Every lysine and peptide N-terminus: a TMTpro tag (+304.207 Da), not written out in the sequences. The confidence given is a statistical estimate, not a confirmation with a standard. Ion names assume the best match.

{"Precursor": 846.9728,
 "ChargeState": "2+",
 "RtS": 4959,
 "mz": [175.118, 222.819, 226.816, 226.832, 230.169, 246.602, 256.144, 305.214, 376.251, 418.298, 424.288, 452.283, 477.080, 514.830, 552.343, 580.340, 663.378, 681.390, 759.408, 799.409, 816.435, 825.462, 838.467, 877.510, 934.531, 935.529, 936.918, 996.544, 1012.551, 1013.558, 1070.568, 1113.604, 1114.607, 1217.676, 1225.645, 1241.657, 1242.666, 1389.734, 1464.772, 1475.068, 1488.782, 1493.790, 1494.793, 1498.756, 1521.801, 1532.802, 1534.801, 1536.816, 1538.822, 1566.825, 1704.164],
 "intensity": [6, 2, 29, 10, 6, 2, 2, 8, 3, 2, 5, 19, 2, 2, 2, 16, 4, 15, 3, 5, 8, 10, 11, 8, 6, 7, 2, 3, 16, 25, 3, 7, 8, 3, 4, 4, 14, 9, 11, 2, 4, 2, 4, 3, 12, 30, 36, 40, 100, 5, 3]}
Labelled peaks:
175.118  y1
305.214  tag ion
424.288  a1
452.283  b1
552.343  a2
580.340  b2
663.378  b3-H2O
681.390  b3
759.408  y6
799.409  y7-NH3
816.435  y7
838.467  precursor-NH3^2+
877.510  b5
934.531  b6
935.529  b6 M+1
1012.551  y9
1013.558  b7-H2O
1113.604  y10
1114.607  y10 M+1
1217.676  b8
1241.657  y11
Candidates:
1) FQTPVGPWSLTR 99%
Modified residues: only the fixed ones | Molecular formula: C73[13C]7H122N18[15N]2O20 | Theoretical neutral mass: 1691.9320 Da | Precursor error: -0.6 ppm | Intensity explained: 34% | Measured neutral mass: 1691.931 Da | Order not fixed by the main ion series: P4-V5, P7-W8, S9-T11

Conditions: The sample was digested using trypsin. The measurements were made on Orbitrap Fusion Lumos.